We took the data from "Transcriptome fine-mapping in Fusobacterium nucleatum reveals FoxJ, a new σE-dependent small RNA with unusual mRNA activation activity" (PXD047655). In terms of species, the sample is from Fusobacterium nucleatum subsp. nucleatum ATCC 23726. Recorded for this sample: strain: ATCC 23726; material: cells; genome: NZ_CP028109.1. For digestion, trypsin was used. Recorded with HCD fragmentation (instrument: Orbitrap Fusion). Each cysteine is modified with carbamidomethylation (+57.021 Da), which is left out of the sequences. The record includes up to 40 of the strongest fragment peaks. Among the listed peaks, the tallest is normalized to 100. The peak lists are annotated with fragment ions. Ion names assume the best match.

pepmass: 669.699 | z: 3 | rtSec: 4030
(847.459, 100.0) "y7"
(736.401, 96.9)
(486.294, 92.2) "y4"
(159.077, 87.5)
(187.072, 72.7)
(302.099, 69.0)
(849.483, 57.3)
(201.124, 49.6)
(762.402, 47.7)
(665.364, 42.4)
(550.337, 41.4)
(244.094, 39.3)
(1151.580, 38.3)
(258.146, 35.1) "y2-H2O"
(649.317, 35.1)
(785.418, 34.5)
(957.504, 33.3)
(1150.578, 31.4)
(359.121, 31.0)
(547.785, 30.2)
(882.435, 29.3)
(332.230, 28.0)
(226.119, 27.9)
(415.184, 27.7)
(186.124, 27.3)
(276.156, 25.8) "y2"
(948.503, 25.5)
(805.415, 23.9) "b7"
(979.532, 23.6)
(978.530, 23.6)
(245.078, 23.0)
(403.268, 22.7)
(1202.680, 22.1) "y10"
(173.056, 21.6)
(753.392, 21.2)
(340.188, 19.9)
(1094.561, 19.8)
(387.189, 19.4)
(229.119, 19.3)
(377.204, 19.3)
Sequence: YKGEDLVLNKPTYPLEK (confidence 0.90)
Modified residues: none
Molecular formula: C93H147N21O28
Calculated mass: 2006.0724 Da
Cleavages seen: 4 of 16
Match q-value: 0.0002
Organism: Fusobacterium nucleatum
Observed mass: 2006.075 Da
Stretches of unproven order: Y1-V7, L8-K10, P11-Y13, P14-L15, E16-K17